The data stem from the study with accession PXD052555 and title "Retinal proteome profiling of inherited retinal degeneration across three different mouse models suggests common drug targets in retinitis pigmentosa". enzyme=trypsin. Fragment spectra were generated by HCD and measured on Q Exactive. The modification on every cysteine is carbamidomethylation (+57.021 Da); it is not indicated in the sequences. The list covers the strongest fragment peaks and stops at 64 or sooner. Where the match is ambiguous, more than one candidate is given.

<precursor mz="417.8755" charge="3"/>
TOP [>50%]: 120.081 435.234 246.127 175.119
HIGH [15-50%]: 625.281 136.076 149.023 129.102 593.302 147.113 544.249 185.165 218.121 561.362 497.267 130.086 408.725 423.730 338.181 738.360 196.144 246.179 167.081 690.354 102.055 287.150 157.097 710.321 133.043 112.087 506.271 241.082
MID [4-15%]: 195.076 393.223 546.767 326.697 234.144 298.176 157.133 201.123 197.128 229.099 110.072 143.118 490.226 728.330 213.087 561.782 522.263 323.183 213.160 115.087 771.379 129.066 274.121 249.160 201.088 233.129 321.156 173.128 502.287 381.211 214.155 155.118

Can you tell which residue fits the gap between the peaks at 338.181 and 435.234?
It works out to 97.053, which fits proline (P) (residue mass 97.053).

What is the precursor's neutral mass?
From (m/z − 1.00728) × 3 we get 1250.605 Da.

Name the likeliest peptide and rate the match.
#1 EEFRPSAPYR (prob. 0.99)

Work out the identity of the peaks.
m/z 102.055: a1
m/z 112.087: imm R-NH3
m/z 120.081: imm F
m/z 136.076: imm Y
m/z 175.119: y1
m/z 218.121: y3^2+
m/z 241.082: b2-H2O
m/z 321.156: y2-NH3
m/z 338.181: y2
m/z 423.730: y7^2+
m/z 435.234: y3
m/z 497.267: y8^2+
m/z 506.271: y4
m/z 544.249: b4-H2O
m/z 561.782: y9^2+
m/z 593.302: y5
m/z 690.354: y6
m/z 728.330: b6-H2O

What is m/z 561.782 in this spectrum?
m/z 561.782 is identified as y9^2+, representing the last 9 residues (EFRPSAPYR), charge 2+.

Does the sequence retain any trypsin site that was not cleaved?
Missed sites: 0.